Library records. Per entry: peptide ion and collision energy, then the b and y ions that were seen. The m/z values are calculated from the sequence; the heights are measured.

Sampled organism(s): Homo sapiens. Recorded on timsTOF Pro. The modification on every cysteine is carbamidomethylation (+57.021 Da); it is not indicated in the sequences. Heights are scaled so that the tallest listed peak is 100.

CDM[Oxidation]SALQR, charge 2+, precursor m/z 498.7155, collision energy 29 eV
m=276.065;h=73 [b2]
m=416.262;h=100 [y3]
m=423.100;h=48 [b3]
m=487.299;h=78 [y4]
m=574.331;h=27 [y5]
m=581.169;h=37 [b5]
m=721.366;h=39 [y6]
m=836.393;h=49 [y7]

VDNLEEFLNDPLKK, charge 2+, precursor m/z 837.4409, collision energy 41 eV
m=275.208;h=58 [y2]
m=329.146;h=59 [b3]
m=388.292;h=32 [y3]
m=442.230;h=100 [b4]
m=485.345;h=88 [y4]
m=571.272;h=47 [b5]
m=600.372;h=39 [y5]
m=700.315;h=53 [b6]
m=714.414;h=41 [y6]
m=827.499;h=78 [y7]
m=847.383;h=41 [b7]
m=960.467;h=25 [b8]
m=974.567;h=22 [y8]
m=1074.510;h=36 [b9]
m=1103.609;h=34 [y9]
m=1189.537;h=47 [b10]
m=1232.652;h=20 [y10]
m=1345.736;h=9 [y11]
m=1459.779;h=9 [y12]
m=1527.769;h=9 [b13]

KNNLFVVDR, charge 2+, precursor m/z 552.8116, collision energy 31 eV
m=243.145;h=19 [b2]
m=290.146;h=29 [y2]
m=357.188;h=17 [b3]
m=389.214;h=36 [y3]
m=470.272;h=14 [b4]
m=488.283;h=29 [y4]
m=617.341;h=14 [b5]
m=635.351;h=100 [y5]
m=716.409;h=4 [b6]
m=748.435;h=48 [y6]
m=862.478;h=59 [y7]
m=930.504;h=7 [b8]
m=976.521;h=60 [y8]

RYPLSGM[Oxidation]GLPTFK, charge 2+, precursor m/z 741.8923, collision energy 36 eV
m=294.181;h=59 [y2]
m=320.172;h=80 [b2]
m=395.229;h=100 [y3]
m=492.282;h=55 [y4]
m=617.341;h=60 [b5]
m=662.387;h=47 [y6]
m=674.362;h=43 [b6]
m=821.397;h=47 [b7]
m=866.444;h=9 [y8]
m=878.419;h=9 [b8]
m=953.476;h=9 [y9]
m=991.503;h=9 [b9]
m=1066.560;h=48 [y10]
m=1189.603;h=19 [b11]
m=1326.676;h=31 [y12]
m=1336.672;h=12 [b12]

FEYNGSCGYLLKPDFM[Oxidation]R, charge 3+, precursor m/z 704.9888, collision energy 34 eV
m=277.118;h=67 [b2]
m=469.223;h=40 [y3]
m=518.286;h=18 [y8++]
m=611.246;h=46 [b5]
m=681.302;h=93 [y5]
m=708.344;h=17 [y11++]
m=751.860;h=21 [y12++]
m=780.371;h=21 [y13++]
m=809.397;h=53 [y6]
m=822.872;h=68 [b14++]
m=837.392;h=73 [y14++]
m=918.924;h=100 [y15++]
m=922.482;h=30 [y7]
m=983.445;h=41 [y16++]
m=1035.566;h=21 [y8]

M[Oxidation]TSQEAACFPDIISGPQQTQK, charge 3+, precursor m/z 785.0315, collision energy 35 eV
m=249.090;h=30 [b2]
m=336.122;h=23 [b3]
m=365.198;h=55 [y6++]
m=376.219;h=42 [y3]
m=393.709;h=38 [y7++]
m=437.225;h=38 [y8++]
m=464.181;h=13 [b4]
m=493.767;h=27 [y9++]
m=504.278;h=45 [y4]
m=593.224;h=25 [b5]
m=632.336;h=13 [y5]
m=656.349;h=43 [y12++]
m=664.261;h=39 [b6]
m=729.389;h=30 [y6]
m=729.883;h=28 [y13++]
m=735.298;h=39 [b7]
m=786.410;h=100 [y7]
m=873.442;h=64 [y8]
m=895.328;h=25 [b8]
m=986.527;h=68 [y9]
m=1042.397;h=41 [b9]
m=1099.611;h=18 [y10]
m=1214.638;h=13 [y11]
m=1254.477;h=24 [b11]
m=1311.690;h=36 [y12]
m=1367.561;h=32 [b12]

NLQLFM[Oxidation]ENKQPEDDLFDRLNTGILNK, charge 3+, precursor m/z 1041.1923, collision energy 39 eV
m=261.156;h=75 [y2]
m=356.193;h=72 [b3]
m=374.240;h=100 [y3]
m=544.345;h=80 [y5]
m=616.345;h=48 [b5]
m=702.404;h=89 [y12++]
m=759.917;h=81 [y13++]
m=763.381;h=48 [b6]
m=817.431;h=89 [y14++]
m=872.520;h=69 [y8]
m=930.479;h=88 [y16++]
m=1047.478;h=17 [b17++]
m=1125.528;h=33 [b18++]
m=1180.098;h=34 [y20++]
m=1262.620;h=77 [b10]
m=1327.150;h=81 [y22++]
m=1431.211;h=55 [b24++]
m=1447.721;h=70 [y24++]
m=1488.232;h=47 [b25++]

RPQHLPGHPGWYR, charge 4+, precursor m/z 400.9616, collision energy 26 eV
m=254.161;h=32 [b2]
m=338.182;h=28 [y2]
m=339.672;h=42 [y5++]
m=365.211;h=38 [b6++]
m=382.220;h=69 [b3]
m=519.279;h=85 [b4]
m=524.262;h=22 [y3]
m=539.289;h=39 [b10++]
m=541.780;h=35 [y9++]
m=581.283;h=78 [y4]
m=610.310;h=31 [y10++]
m=632.328;h=18 [b11++]
m=632.363;h=26 [b5]
m=678.336;h=100 [y5]
m=729.415;h=23 [b6]
m=786.437;h=25 [b7]
m=815.395;h=9 [y6]
m=872.416;h=11 [y7]
m=969.469;h=5 [y8]

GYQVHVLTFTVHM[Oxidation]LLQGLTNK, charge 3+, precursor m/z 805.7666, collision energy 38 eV
m=261.156;h=42 [y2]
m=349.151;h=47 [b3]
m=362.203;h=53 [y3]
m=448.219;h=20 [b4]
m=517.289;h=36 [y9++]
m=523.277;h=32 [b9++]
m=532.309;h=58 [y5]
m=573.801;h=64 [b10++]
m=585.278;h=34 [b5]
m=585.819;h=100 [y10++]
m=660.367;h=35 [y6]
m=684.346;h=44 [b6]
m=691.864;h=33 [b12++]
m=759.411;h=54 [y13++]
m=765.382;h=51 [b13++]
m=773.452;h=35 [y7]
m=821.924;h=59 [b14++]
m=886.536;h=56 [y8]
m=942.495;h=33 [b16++]
m=984.540;h=47 [y17++]
m=1027.548;h=40 [b18++]
m=1033.571;h=8 [y9]
m=1098.104;h=47 [y19++]
m=1146.594;h=17 [b10]

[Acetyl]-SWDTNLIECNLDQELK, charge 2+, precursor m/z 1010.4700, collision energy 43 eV
m=260.197;h=44 [y2]
m=316.129;h=100 [b2]
m=389.239;h=63 [y3]
m=431.156;h=83 [b3]
m=517.298;h=99 [y4]
m=532.204;h=60 [b4]
m=632.325;h=69 [y5]
m=646.247;h=81 [b5]
m=745.409;h=95 [y6]
m=759.331;h=80 [b6]
m=859.452;h=85 [y7]
m=872.415;h=41 [b7]
m=1001.457;h=68 [b8]
m=1019.483;h=44 [y8]
m=1148.525;h=54 [y9]
m=1261.609;h=57 [y10]
m=1374.693;h=27 [y11]
m=1388.615;h=42 [b11]
m=1488.736;h=45 [y12]

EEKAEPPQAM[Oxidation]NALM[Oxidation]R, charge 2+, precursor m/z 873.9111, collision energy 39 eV
m=387.187;h=65 [b3]
m=458.225;h=97 [b4]
m=587.267;h=100 [b5]
m=684.320;h=70 [b6]
m=1063.502;h=59 [y9]
m=1160.555;h=16 [y10]

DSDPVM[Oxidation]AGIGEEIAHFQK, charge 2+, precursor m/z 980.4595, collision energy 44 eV
m=275.171;h=66 [y2]
m=318.093;h=77 [b3]
m=415.146;h=81 [b4]
m=422.240;h=95 [y3]
m=514.214;h=49 [b5]
m=559.299;h=100 [y4]
m=630.336;h=42 [y5]
m=661.250;h=53 [b6]
m=732.287;h=30 [b7]
m=789.308;h=91 [b8]
m=902.392;h=29 [b9]
m=1058.526;h=14 [y9]
m=1228.632;h=13 [y11]
m=1299.669;h=66 [y12]
m=1446.705;h=66 [y13]

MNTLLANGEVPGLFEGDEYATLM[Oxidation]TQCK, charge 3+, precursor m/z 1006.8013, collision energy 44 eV
m=307.143;h=36 [y2]
m=347.138;h=79 [b3]
m=435.202;h=57 [y3]
m=460.222;h=64 [b4]
m=536.250;h=67 [y4]
m=566.262;h=77 [y9++]
m=573.307;h=69 [b5]
m=644.344;h=74 [b6]
m=683.285;h=76 [y5]
m=758.387;h=31 [b7]
m=796.369;h=61 [y6]
m=815.408;h=14 [b8]
m=897.417;h=80 [y7]
m=944.451;h=47 [b9]
m=968.454;h=67 [y8]
m=988.442;h=31 [y17++]
m=1037.977;h=63 [y18++]
m=1043.519;h=63 [b10]
m=1131.517;h=100 [y9]
m=1223.549;h=60 [y22++]
m=1310.677;h=90 [b13]

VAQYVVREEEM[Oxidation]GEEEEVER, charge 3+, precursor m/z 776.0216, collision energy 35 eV
m=299.171;h=34 [b3]
m=304.162;h=49 [y2]
m=403.230;h=22 [y3]
m=462.235;h=44 [b4]
m=473.261;h=43 [b8++]
m=488.715;h=43 [y8++]
m=532.273;h=56 [y4]
m=561.303;h=40 [b5]
m=562.232;h=43 [y9++]
m=626.754;h=60 [y10++]
m=660.372;h=45 [b6]
m=661.315;h=65 [y5]
m=675.822;h=41 [b11++]
m=691.275;h=44 [y11++]
m=790.358;h=48 [y6]
m=816.473;h=8 [b7]
m=833.375;h=62 [b14++]
m=833.847;h=55 [y13++]
m=883.381;h=36 [y14++]
m=919.400;h=30 [y7]
m=932.915;h=75 [y15++]
m=945.515;h=48 [b8]
m=976.422;h=26 [y8]
m=1014.447;h=100 [y16++]
m=1074.558;h=27 [b9]
m=1078.476;h=45 [y17++]
m=1113.995;h=30 [y18++]
m=1203.600;h=8 [b10]
m=1407.657;h=38 [b12]